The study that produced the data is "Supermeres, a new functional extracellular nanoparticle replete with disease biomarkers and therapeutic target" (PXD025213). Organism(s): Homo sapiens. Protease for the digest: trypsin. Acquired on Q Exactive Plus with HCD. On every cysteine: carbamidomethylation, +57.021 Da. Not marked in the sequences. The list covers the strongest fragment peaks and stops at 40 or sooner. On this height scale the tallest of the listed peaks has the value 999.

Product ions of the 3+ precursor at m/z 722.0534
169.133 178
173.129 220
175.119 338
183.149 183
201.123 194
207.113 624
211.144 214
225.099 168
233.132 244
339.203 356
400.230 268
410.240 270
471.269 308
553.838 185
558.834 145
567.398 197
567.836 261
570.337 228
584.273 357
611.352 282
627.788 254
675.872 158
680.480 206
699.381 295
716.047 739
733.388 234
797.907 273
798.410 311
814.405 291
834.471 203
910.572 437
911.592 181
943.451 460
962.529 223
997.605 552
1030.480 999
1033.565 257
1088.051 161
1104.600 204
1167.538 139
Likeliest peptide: RVVVLLTESHSEDEVAGPAR
Match confidence: 0.99
Precursor error: +4.6 ppm; Intensity explained: 67%; Backbone bonds with an ion: 12 of 19; Protein match: von Willebrand factor A domain-containing protein 2 (VWA2, Q5GFL6); Protein positions: 447-466; Neutral mass: 2163.138 Da; Order taken from the database: R1-L5, T7-E8, G17-A19
Labelled peaks:
169.133 178 ?
173.129 220 ?
175.119 338 y1
183.149 183 ?
201.123 194 ?
207.113 624 ?
211.144 214 ?
225.099 168 int SH
233.132 244 ?
339.203 356 ?
400.230 268 y4
410.240 270 ?
471.269 308 y5
553.838 185 ?
558.834 145 b10-H2O²⁺
567.398 197 b5
567.836 261 b10²⁺
570.337 228 y6
584.273 357 y11²⁺
611.352 282 b11²⁺
627.788 254 y12²⁺
675.872 158 b12²⁺
680.480 206 b6
699.381 295 y7
716.047 739 parent-H2O³⁺
733.388 234 b13²⁺
797.907 273 b14²⁺
798.410 311 b14²⁺ iso1
814.405 291 y8
834.471 203 ?
910.572 437 b8
911.592 181 ?
943.451 460 y9
962.529 223 ?
997.605 552 b9
1030.480 999 y10
1033.565 257 ?
1088.051 161 ?
1104.600 204 ?
1167.538 139 y11